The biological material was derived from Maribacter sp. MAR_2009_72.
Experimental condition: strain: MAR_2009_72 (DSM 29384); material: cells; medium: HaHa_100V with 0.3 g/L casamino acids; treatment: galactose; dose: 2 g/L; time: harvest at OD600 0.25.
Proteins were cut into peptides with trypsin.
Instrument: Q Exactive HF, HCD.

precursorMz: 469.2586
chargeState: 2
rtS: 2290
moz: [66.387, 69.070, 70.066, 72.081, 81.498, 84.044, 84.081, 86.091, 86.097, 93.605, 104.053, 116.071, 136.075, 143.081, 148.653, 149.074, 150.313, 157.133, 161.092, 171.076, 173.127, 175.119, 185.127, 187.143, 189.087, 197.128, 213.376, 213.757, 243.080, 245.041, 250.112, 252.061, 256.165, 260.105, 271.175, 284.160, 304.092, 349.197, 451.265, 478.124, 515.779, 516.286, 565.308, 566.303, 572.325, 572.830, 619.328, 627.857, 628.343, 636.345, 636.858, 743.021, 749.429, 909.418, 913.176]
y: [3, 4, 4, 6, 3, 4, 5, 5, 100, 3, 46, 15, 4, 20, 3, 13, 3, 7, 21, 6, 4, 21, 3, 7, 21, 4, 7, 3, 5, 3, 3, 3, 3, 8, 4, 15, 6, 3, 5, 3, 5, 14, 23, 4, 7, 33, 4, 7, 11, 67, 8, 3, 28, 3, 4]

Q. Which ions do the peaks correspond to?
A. 86.097 = imm. L/I | 636.345 = y5+ | 749.429 = y6+ | 565.308 = y4+ | 161.092 = a2+ | 189.087 = b2+ | 175.119 = y1+ | 284.160 = b3-H2O+ | 157.133 = internal IA-CO | 171.076 = b2-H2O+ | 451.265 = y3+ | 136.075 = imm. Y | 271.175 = y2-NH3+ | 185.127 = internal IA

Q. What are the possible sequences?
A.
1. STIANYLR, confident, 99%

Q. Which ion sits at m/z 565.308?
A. Identity of m/z 565.308: y4+ - the last 4 residues (NYLR), charge 1+.

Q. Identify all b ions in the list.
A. b2.

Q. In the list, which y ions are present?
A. y1, y3, y4, y5 and y6.

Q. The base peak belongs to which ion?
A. m/z 86.097 = imm. L/I; the immonium ion of leucine or isoleucine.